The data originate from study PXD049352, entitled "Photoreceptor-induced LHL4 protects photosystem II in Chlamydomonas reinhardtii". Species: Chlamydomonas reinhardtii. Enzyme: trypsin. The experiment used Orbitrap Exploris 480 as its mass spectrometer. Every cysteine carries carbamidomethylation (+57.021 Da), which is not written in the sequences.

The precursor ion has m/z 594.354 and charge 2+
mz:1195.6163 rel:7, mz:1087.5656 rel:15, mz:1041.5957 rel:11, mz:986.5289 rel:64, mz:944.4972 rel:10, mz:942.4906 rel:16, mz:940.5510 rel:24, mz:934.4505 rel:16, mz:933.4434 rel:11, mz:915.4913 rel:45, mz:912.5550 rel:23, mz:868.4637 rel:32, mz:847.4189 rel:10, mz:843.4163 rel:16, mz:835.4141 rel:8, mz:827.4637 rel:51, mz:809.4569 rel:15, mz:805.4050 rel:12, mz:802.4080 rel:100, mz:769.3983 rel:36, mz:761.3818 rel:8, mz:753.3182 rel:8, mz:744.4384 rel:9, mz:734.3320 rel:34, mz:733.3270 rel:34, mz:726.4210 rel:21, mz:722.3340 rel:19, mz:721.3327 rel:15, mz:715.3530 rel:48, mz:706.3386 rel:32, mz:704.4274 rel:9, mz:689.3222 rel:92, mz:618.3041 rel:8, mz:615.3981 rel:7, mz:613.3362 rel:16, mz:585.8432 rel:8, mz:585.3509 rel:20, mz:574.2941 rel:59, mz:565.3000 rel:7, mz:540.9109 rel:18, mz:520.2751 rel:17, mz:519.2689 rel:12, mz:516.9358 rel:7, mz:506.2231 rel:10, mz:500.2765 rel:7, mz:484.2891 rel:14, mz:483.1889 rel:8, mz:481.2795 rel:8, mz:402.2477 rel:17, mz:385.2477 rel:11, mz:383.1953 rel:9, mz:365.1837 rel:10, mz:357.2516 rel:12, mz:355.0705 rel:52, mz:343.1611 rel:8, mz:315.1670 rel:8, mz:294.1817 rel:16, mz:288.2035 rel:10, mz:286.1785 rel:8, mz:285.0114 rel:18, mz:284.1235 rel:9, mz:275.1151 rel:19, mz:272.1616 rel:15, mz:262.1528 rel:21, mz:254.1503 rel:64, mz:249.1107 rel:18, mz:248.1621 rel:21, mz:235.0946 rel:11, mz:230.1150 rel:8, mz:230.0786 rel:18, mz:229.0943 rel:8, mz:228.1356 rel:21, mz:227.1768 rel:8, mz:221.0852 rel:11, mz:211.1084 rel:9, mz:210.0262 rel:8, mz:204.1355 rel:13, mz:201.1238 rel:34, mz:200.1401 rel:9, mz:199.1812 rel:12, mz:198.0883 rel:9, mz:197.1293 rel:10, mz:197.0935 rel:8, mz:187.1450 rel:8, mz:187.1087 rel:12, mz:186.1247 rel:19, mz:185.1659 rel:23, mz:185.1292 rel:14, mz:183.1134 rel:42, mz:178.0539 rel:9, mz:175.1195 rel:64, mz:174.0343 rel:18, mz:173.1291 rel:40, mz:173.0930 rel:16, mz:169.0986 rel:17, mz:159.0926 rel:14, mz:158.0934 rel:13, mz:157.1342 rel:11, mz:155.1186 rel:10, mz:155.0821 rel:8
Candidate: RVLDELTLTK
Match probability: 65%
Also possible: other 35%
Marked peaks: 802.41 y7-NH3, 827.46 b7, 915.49 y8-NH3, 940.55 b8, 912.56 a8, 726.42 b6, 248.16 y2, 585.35 precursor-H2O²⁺, 613.34 b5, 809.46 b7-H2O, 484.29 b4, 1041.60 b9, 704.43 y6, 585.84 precursor-NH3²⁺